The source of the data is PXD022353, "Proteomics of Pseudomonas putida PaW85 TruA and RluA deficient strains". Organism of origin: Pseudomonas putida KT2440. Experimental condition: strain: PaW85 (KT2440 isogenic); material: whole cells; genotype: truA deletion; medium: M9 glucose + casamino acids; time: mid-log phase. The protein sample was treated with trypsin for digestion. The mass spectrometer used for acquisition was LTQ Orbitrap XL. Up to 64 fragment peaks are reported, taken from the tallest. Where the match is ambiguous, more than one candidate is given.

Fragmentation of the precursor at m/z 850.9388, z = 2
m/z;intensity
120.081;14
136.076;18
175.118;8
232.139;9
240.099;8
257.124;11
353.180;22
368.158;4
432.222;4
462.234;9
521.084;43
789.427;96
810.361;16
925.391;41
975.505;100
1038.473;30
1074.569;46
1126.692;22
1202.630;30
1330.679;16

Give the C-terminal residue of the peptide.
That is arginine (R).

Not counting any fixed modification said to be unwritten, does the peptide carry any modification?
The answer is no.

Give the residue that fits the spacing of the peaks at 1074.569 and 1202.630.
Observed 128.061, residue mass 128.059, matched to glutamine (Q).

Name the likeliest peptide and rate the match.
ELQQQVWPLFAEGR - 0.99

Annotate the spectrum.
975.505 (y8), 789.427 (y7), 1074.569 (y9), 1202.630 (y10), 353.180 (b3-18), 1330.679 (y11), 120.081 (imm F), 257.124 (int(QQ)), 232.139 (y2), 175.118 (y1), 432.222 (y4)

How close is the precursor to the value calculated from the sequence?
The computed m/z is 850.9414; the error is therefore -3.0 ppm.

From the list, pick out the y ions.
y1, y2, y4, y7, y8, y9, y10 and y11.

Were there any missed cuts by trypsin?
The peptide contains none.